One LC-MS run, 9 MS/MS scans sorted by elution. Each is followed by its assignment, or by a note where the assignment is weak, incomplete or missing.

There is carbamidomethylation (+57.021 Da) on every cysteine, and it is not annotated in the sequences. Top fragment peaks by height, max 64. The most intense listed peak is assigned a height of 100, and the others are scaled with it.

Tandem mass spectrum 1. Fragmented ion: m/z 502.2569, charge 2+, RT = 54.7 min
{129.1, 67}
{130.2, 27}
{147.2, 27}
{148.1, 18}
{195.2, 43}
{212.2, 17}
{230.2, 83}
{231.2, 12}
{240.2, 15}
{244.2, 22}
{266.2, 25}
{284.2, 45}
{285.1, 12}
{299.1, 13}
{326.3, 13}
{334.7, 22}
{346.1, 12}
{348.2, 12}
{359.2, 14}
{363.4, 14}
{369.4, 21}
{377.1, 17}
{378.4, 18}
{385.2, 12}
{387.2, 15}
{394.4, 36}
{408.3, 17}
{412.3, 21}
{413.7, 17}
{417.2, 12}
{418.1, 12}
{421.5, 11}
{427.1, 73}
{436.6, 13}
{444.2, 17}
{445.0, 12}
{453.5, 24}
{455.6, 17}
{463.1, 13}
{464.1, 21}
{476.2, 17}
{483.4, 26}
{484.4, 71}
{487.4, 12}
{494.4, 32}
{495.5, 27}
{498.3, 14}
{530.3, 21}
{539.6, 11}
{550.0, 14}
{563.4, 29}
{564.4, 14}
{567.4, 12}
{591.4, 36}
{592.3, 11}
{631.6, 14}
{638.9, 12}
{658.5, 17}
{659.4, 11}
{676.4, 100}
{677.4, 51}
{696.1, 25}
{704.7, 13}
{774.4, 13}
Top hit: unidentified

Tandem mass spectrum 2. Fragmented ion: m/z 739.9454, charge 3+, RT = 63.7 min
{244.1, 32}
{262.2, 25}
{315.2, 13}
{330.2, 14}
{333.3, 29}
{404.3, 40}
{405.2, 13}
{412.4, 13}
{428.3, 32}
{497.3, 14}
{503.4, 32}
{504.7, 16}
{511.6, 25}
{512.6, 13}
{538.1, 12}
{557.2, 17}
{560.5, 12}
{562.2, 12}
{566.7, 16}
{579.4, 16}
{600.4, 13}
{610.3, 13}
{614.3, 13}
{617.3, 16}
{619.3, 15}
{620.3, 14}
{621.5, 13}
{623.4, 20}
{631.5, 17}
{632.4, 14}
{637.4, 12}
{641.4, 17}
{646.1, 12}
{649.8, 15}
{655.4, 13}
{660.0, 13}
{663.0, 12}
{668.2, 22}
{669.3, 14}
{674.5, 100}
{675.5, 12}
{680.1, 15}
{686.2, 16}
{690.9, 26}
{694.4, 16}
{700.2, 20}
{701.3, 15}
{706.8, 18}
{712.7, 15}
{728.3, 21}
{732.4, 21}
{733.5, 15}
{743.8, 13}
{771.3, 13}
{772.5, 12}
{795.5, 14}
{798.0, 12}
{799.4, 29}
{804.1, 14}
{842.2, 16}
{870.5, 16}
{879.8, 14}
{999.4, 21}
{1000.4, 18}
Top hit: no confident match

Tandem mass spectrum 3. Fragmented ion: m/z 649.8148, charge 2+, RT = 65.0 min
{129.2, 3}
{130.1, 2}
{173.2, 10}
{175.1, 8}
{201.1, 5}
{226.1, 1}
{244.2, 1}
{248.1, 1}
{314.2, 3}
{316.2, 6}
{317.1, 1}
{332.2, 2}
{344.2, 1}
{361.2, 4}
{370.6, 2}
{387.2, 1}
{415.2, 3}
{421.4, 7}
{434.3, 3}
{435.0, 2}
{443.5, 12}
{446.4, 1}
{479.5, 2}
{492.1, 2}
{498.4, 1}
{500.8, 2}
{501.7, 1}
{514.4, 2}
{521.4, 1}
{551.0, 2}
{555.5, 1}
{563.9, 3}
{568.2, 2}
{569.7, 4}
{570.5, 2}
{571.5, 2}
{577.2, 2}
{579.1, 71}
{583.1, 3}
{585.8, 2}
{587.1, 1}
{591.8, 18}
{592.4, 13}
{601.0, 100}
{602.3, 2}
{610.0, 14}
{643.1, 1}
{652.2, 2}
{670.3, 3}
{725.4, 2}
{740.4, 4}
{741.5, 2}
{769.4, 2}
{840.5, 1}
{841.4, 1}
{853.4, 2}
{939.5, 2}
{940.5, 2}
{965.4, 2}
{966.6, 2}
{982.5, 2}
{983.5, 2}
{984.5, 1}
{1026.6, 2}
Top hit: SLDVVRTS(+79.97)GER
Confidence: 60%
Competing matches: SLDVVRT(+79.97)SGER (confidence 30%)
Protein: Probable 26S proteasome subunit YTA6 (YTA6, P40328) | Taxon: Saccharomyces cerevisiae
Matched peaks (first sequence):
{129.2, 3} <unassigned>
{130.1, 2} <unassigned>
{173.2, 10} <a2+>
{175.1, 8} <y1+>
{201.1, 5} <b2+>
{226.1, 1} <unassigned>
{244.2, 1} <unassigned>
{248.1, 1} <unassigned>
{314.2, 3} <unassigned>
{316.2, 6} <b3+>
{317.1, 1} <unassigned>
{332.2, 2} <unassigned>
{344.2, 1} <unassigned>
{361.2, 4} <y3+>
{370.6, 2} <unassigned>
{387.2, 1} <unassigned>
{415.2, 3} <b4+>
{421.4, 7} <unassigned>
{434.3, 3} <unassigned>
{435.0, 2} <unassigned>
{443.5, 12} <y8-H3PO4++>
{446.4, 1} <unassigned>
{479.5, 2} <unassigned>
{492.1, 2} <unassigned>
{498.4, 1} <unassigned>
{500.8, 2} <y9-H3PO4++>
{501.7, 1} <unassigned>
{514.4, 2} <unassigned>
{521.4, 1} <unassigned>
{551.0, 2} <unassigned>
{555.5, 1} <unassigned>
{563.9, 3} <unassigned>
{568.2, 2} <unassigned>
{569.7, 4} <unassigned>
{570.5, 2} <unassigned>
{571.5, 2} <unassigned>
{577.2, 2} <unassigned>
{579.1, 71} <unassigned>
{583.1, 3} <unassigned>
{585.8, 2} <unassigned>
{587.1, 1} <unassigned>
{591.8, 18} <unassigned>
{592.4, 13} <unassigned>
{601.0, 100} <precursor-H3PO4++>
{602.3, 2} <unassigned>
{610.0, 14} <unassigned>
{643.1, 1} <unassigned>
{652.2, 2} <unassigned>
{670.3, 3} <b6+>
{725.4, 2} <unassigned>
{740.4, 4} <unassigned>
{741.5, 2} <unassigned>
{769.4, 2} <unassigned>
{840.5, 1} <b8-H3PO4+>
{841.4, 1} <unassigned>
{853.4, 2} <unassigned>
{939.5, 2} <unassigned>
{940.5, 2} <unassigned>
{965.4, 2} <unassigned>
{966.6, 2} <unassigned>
{982.5, 2} <unassigned>
{983.5, 2} <y8+>
{984.5, 1} <y8+ isotope>
{1026.6, 2} <b10-H3PO4+>

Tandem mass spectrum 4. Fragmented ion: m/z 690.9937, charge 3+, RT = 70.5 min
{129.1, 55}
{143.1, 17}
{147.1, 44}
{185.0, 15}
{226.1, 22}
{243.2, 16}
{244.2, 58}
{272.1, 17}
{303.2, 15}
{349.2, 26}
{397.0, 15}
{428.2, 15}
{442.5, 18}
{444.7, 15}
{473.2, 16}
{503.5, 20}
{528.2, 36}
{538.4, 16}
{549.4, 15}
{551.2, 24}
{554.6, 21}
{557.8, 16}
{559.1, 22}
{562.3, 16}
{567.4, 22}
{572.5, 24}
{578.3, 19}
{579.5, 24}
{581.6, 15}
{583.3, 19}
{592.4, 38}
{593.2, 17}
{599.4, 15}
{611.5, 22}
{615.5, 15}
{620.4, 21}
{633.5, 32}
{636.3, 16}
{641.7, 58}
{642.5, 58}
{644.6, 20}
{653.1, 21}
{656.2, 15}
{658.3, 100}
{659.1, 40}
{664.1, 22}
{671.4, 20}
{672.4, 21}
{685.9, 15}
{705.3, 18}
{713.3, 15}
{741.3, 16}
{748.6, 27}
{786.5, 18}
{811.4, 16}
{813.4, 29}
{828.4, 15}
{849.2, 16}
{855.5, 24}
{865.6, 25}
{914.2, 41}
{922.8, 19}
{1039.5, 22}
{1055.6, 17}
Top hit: unknown

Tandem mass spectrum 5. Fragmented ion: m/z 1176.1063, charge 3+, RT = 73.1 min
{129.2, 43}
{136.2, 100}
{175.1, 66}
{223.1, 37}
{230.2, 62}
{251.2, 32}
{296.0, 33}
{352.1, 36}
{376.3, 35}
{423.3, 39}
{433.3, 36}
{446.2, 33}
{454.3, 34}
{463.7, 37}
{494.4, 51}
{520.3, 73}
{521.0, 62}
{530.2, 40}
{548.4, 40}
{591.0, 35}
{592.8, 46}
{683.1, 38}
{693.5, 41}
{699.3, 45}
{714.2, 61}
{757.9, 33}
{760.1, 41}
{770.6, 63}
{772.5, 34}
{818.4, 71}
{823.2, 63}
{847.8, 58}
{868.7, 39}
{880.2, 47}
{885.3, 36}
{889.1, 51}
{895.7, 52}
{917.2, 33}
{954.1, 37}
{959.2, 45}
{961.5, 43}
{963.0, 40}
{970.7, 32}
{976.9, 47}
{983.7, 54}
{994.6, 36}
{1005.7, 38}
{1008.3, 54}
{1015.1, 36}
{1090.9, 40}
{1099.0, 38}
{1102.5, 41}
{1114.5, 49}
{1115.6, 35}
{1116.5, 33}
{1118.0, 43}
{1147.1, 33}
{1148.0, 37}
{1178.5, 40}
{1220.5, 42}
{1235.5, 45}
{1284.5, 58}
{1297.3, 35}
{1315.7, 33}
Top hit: no peptide assigned

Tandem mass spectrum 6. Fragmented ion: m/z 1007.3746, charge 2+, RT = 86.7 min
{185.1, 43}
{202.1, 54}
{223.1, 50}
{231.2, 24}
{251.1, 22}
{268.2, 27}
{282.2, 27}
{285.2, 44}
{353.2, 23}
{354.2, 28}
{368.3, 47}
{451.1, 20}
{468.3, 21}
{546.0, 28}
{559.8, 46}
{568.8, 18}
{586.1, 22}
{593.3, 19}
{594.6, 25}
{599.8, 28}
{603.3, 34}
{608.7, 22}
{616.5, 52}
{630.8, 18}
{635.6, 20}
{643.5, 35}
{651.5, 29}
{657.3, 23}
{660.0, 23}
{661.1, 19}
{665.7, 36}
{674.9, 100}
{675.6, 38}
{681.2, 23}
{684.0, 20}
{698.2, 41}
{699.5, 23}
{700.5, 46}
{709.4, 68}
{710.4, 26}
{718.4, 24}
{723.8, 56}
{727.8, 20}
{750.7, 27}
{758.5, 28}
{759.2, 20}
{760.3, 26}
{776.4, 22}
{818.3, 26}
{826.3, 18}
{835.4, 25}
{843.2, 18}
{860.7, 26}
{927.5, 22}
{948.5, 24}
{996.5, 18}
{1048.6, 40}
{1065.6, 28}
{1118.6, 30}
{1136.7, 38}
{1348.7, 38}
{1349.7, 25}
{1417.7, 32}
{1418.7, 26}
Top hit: unknown

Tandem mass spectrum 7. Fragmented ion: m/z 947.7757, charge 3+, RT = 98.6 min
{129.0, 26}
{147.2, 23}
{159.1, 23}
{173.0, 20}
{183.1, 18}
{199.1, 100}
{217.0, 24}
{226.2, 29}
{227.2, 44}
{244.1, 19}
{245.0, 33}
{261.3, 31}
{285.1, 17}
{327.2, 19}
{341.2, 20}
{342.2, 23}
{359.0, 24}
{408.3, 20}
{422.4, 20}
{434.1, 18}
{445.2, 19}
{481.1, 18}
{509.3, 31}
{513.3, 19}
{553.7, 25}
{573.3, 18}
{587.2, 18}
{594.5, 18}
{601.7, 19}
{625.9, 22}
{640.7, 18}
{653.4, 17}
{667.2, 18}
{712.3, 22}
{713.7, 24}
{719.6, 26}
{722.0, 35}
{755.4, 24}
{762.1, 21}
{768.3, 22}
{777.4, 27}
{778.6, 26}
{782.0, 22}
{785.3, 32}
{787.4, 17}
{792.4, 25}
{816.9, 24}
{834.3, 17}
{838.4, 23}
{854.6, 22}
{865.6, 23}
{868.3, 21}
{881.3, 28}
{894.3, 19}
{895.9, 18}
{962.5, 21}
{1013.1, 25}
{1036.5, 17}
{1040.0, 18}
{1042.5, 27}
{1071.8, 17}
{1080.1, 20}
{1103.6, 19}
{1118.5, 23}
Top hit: LIDENATENGLAGS(+79.97)PKDEDGIIM(+15.99)TNK
Confidence: 75%
Competing matches: other (confidence 25%)
Matched peaks:
{129.0, 26} <unassigned>
{147.2, 23} <y1+>
{159.1, 23} <unassigned>
{173.0, 20} <unassigned>
{183.1, 18} <unassigned>
{199.1, 100} <a2+>
{217.0, 24} <unassigned>
{226.2, 29} <unassigned>
{227.2, 44} <b2+>
{244.1, 19} <y2-NH3+>
{245.0, 33} <unassigned>
{261.3, 31} <y2+>
{285.1, 17} <unassigned>
{327.2, 19} <unassigned>
{341.2, 20} <unassigned>
{342.2, 23} <b3+>
{359.0, 24} <unassigned>
{408.3, 20} <unassigned>
{422.4, 20} <unassigned>
{434.1, 18} <unassigned>
{445.2, 19} <unassigned>
{481.1, 18} <unassigned>
{509.3, 31} <y4+>
{513.3, 19} <unassigned>
{553.7, 25} <unassigned>
{573.3, 18} <unassigned>
{587.2, 18} <unassigned>
{594.5, 18} <unassigned>
{601.7, 19} <unassigned>
{625.9, 22} <unassigned>
{640.7, 18} <unassigned>
{653.4, 17} <unassigned>
{667.2, 18} <unassigned>
{712.3, 22} <unassigned>
{713.7, 24} <unassigned>
{719.6, 26} <unassigned>
{722.0, 35} <unassigned>
{755.4, 24} <unassigned>
{762.1, 21} <unassigned>
{768.3, 22} <unassigned>
{777.4, 27} <unassigned>
{778.6, 26} <unassigned>
{782.0, 22} <b15++>
{785.3, 32} <unassigned>
{787.4, 17} <y15-H3PO4++>
{792.4, 25} <y7+>
{816.9, 24} <unassigned>
{834.3, 17} <unassigned>
{838.4, 23} <unassigned>
{854.6, 22} <b17-H3PO4++>
{865.6, 23} <unassigned>
{868.3, 21} <unassigned>
{881.3, 28} <unassigned>
{894.3, 19} <unassigned>
{895.9, 18} <unassigned>
{962.5, 21} <unassigned>
{1013.1, 25} <unassigned>
{1036.5, 17} <y9+>
{1040.0, 18} <unassigned>
{1042.5, 27} <unassigned>
{1071.8, 17} <unassigned>
{1080.1, 20} <y21-H3PO4++>
{1103.6, 19} <unassigned>
{1118.5, 23} <unassigned>

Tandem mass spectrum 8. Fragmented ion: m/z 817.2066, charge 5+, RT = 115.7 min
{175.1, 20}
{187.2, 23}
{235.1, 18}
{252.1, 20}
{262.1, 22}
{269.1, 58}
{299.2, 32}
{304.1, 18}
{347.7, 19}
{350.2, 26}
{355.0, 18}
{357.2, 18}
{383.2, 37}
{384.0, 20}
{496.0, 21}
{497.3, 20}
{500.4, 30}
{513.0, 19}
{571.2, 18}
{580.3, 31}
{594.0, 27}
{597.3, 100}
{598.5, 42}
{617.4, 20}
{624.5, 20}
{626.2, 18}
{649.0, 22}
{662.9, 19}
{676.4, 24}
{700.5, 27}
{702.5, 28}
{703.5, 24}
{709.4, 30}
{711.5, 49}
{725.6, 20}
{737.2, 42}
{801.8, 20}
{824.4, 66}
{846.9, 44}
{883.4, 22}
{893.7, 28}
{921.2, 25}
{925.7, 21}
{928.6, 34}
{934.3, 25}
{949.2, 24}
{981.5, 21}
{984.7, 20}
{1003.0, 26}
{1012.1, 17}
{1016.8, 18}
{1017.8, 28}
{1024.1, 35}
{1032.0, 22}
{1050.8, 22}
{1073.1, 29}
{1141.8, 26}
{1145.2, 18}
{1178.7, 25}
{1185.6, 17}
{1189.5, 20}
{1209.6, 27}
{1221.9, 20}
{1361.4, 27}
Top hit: MHNIQLVQEIERHET(+79.97)PLNIRPTS(+79.97)PYTLNPPVER
Confidence: 75%
Competing matches: MHNIQLVQEIERHET(+79.97)PLNIRPT(+79.97)SPYTLNPPVER (confidence 10%); MHNIQLVQEIERHETPLNIRPT(+79.97)S(+79.97)PYTLNPPVER (confidence 10%)
Protein: GTP cyclohydrolase 1 (FOL2, P51601) | Taxon: Saccharomyces cerevisiae
Matched peaks (first sequence):
{175.1, 20} <y1+>
{187.2, 23} <unassigned>
{235.1, 18} <unassigned>
{252.1, 20} <unassigned>
{262.1, 22} <unassigned>
{269.1, 58} <b2+>
{299.2, 32} <y5++>
{304.1, 18} <y2+>
{347.7, 19} <unassigned>
{350.2, 26} <unassigned>
{355.0, 18} <unassigned>
{357.2, 18} <unassigned>
{383.2, 37} <b3+>
{384.0, 20} <unassigned>
{496.0, 21} <unassigned>
{497.3, 20} <unassigned>
{500.4, 30} <y4+>
{513.0, 19} <unassigned>
{571.2, 18} <unassigned>
{580.3, 31} <y5-NH3+>
{594.0, 27} <unassigned>
{597.3, 100} <y5+>
{598.5, 42} <unassigned>
{617.4, 20} <unassigned>
{624.5, 20} <b5+>
{626.2, 18} <unassigned>
{649.0, 22} <unassigned>
{662.9, 19} <unassigned>
{676.4, 24} <unassigned>
{700.5, 27} <unassigned>
{702.5, 28} <unassigned>
{703.5, 24} <unassigned>
{709.4, 30} <a6+ or y18-H2O+++>
{711.5, 49} <y6+>
{725.6, 20} <unassigned>
{737.2, 42} <b6+>
{801.8, 20} <unassigned>
{824.4, 66} <y7+>
{846.9, 44} <unassigned>
{883.4, 22} <unassigned>
{893.7, 28} <unassigned>
{921.2, 25} <b15-H3PO4++>
{925.7, 21} <y8+>
{928.6, 34} <unassigned>
{934.3, 25} <unassigned>
{949.2, 24} <unassigned>
{981.5, 21} <unassigned>
{984.7, 20} <unassigned>
{1003.0, 26} <unassigned>
{1012.1, 17} <unassigned>
{1016.8, 18} <unassigned>
{1017.8, 28} <unassigned>
{1024.1, 35} <y17++>
{1032.0, 22} <unassigned>
{1050.8, 22} <unassigned>
{1073.1, 29} <unassigned>
{1141.8, 26} <unassigned>
{1145.2, 18} <unassigned>
{1178.7, 25} <y20-H3PO4++ or a10+>
{1185.6, 17} <y10+>
{1189.5, 20} <unassigned>
{1209.6, 27} <unassigned>
{1221.9, 20} <unassigned>
{1361.4, 27} <unassigned>

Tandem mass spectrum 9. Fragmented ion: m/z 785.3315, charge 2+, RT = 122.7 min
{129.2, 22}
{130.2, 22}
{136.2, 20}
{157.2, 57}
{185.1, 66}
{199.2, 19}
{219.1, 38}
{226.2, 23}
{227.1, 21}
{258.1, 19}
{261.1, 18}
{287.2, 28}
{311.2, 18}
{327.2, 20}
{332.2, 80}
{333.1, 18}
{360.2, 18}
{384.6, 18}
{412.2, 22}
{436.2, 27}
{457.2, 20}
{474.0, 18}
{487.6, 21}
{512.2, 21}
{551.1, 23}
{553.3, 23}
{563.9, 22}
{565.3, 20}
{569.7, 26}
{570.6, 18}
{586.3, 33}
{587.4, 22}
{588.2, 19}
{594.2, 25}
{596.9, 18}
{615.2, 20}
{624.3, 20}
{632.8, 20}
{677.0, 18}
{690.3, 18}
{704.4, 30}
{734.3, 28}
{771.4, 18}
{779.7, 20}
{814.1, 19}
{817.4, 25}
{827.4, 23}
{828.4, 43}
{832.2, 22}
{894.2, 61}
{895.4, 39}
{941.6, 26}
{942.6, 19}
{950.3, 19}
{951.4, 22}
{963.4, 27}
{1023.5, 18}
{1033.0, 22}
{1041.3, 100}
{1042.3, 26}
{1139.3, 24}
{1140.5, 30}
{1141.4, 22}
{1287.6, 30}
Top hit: ALFVFCS(+79.97)NDSSSR
Confidence: 90%
Competing matches: -
Molecular formula: C63H97N18O25PS | Protein: Uncharacterized protein YBR071W (YBR071W, P38243) | Taxon: Saccharomyces cerevisiae
Matched peaks:
{129.2, 22} <unassigned>
{130.2, 22} <unassigned>
{136.2, 20} <unassigned>
{157.2, 57} <a2+>
{185.1, 66} <b2+>
{199.2, 19} <unassigned>
{219.1, 38} <unassigned>
{226.2, 23} <unassigned>
{227.1, 21} <unassigned>
{258.1, 19} <unassigned>
{261.1, 18} <unassigned>
{287.2, 28} <unassigned>
{311.2, 18} <unassigned>
{327.2, 20} <unassigned>
{332.2, 80} <b3+>
{333.1, 18} <unassigned>
{360.2, 18} <unassigned>
{384.6, 18} <unassigned>
{412.2, 22} <unassigned>
{436.2, 27} <y4+>
{457.2, 20} <unassigned>
{474.0, 18} <unassigned>
{487.6, 21} <unassigned>
{512.2, 21} <unassigned>
{551.1, 23} <y5+>
{553.3, 23} <unassigned>
{563.9, 22} <unassigned>
{565.3, 20} <unassigned>
{569.7, 26} <unassigned>
{570.6, 18} <unassigned>
{586.3, 33} <unassigned>
{587.4, 22} <unassigned>
{588.2, 19} <unassigned>
{594.2, 25} <unassigned>
{596.9, 18} <unassigned>
{615.2, 20} <unassigned>
{624.3, 20} <unassigned>
{632.8, 20} <unassigned>
{677.0, 18} <unassigned>
{690.3, 18} <unassigned>
{704.4, 30} <unassigned>
{734.3, 28} <y7-H3PO4+>
{771.4, 18} <unassigned>
{779.7, 20} <unassigned>
{814.1, 19} <unassigned>
{817.4, 25} <unassigned>
{827.4, 23} <unassigned>
{828.4, 43} <unassigned>
{832.2, 22} <y7+>
{894.2, 61} <y8-H3PO4+>
{895.4, 39} <y8-H3PO4+ isotope>
{941.6, 26} <unassigned>
{942.6, 19} <unassigned>
{950.3, 19} <unassigned>
{951.4, 22} <unassigned>
{963.4, 27} <unassigned>
{1023.5, 18} <unassigned>
{1033.0, 22} <unassigned>
{1041.3, 100} <y9-H3PO4+>
{1042.3, 26} <y9-H3PO4+ isotope>
{1139.3, 24} <y9+>
{1140.5, 30} <y10-H3PO4+>
{1141.4, 22} <y10-H3PO4+ isotope>
{1287.6, 30} <unassigned>

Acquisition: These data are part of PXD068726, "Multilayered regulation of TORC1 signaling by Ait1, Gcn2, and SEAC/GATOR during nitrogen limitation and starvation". In terms of species, the sample is from Saccharomyces cerevisiae. The peptides come from proteins digested with trypsin. Instrument = Orbitrap Fusion Lumos. MS2 resolution: low (0.5 m/z tolerance).